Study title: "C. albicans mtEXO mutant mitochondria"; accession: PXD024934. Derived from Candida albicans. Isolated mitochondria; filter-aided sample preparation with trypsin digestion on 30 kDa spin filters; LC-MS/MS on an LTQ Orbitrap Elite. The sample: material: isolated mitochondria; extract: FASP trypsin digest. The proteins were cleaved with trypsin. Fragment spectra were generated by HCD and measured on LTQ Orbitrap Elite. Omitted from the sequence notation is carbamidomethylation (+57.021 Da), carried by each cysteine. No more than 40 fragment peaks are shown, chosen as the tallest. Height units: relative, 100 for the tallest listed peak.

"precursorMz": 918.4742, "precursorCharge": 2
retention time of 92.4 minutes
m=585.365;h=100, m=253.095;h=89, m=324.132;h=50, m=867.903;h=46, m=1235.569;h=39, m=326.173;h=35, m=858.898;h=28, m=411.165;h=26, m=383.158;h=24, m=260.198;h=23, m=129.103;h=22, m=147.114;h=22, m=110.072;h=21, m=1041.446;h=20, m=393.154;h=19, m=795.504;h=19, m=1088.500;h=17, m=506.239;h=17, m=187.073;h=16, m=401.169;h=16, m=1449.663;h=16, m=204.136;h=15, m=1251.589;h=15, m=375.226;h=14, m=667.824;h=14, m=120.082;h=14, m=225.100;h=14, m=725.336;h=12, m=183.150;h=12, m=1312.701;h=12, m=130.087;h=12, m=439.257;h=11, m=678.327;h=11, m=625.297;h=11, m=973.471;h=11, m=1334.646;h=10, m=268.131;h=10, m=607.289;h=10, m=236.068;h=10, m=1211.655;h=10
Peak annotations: 147.114 = y1 +K; 260.198 = y2 +L; 375.226 = y3 +D; 585.365 = y5 +PL; 795.504 = y7 +PI; 1211.655 = y11; 1312.701 = y12 +T; 253.095 = b2 +DH; 324.132 = b3 +A; 411.165 = b4 +S; 625.297 = b6 +LT; 1041.446 = b10; 1251.589 = b12 +PI; 129.103 = y1-H2O; 130.087 = y1-NH3; 393.154 = b4-H2O; 506.239 = b5-H2O; 607.289 = b6-H2O; 678.327 = b7-H2O; 225.100 = a2; 326.173 = internal-PLD; 439.257 = internal-IPLD; 110.072 = imm H
ID: DHASLTACANPIPLDLK
Certainty: 99%
Theoretical neutral mass: 1834.9247 Da
Cleavages seen: 10 of 16
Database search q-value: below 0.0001
Protein: Thioredoxin peroxidase (AHP1, Q5AF44)
Residues: 20-36
Species: Candida albicans
Order not fixed by the main ion series: D1-H2, A7-N10, P11-I12, P13-L14